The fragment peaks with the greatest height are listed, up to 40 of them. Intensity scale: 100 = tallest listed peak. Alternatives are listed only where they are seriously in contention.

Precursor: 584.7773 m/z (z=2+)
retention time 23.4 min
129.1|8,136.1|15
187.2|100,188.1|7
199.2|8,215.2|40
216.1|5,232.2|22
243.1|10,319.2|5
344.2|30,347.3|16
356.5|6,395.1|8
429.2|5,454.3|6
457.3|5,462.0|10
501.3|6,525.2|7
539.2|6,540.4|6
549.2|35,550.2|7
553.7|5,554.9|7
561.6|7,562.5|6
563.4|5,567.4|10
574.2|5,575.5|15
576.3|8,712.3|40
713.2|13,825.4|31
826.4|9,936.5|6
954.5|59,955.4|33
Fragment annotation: 187.2: a2 | 954.5: y8 | 215.2: b2 | 712.3: y6 | 549.2: y5 | 955.4: y8 iso1 | 825.4: y7 | 344.2: b3 | 232.2: y2 | 347.3: y3 | 136.1: Imm-Y | 713.2: y6 iso1 | 826.4: y7 iso1 | 550.2: y5 iso1 | 936.5: y8-H2O | 457.3: b4 | 429.2: a4
Peptide call: TIELYSDDGR (99%)
Monoisotopic mass: 1167.5408 Da | Mass error: -0.6 ppm | Matched intensity: 74% | Protein: Probable chemoreceptor glutamine deamidase CheD (cheD, B8I3M7) | Residues: 140-149 | Taxon: Ruminiclostridium cellulolyticum | Order not shown by the fragments: T1-I2, S6-D7, G9-R10

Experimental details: Sample conditions: organism: Ruminiclostridium cellulolyticum + Desulfovibrio vulgaris + Methanospirillum hungatei + Methanosaeta concilii; strain: H10 + Hildenborough + JF-1 + GP6; material: cells (quad-culture cell pellet); medium: modified VM medium with 10 g/L cellulose. Protease for the digest: trypsin. For these measurements the instrument was LTQ Orbitrap Elite and fragmentation was done by HCD. Fragment tolerance: 0.5 m/z.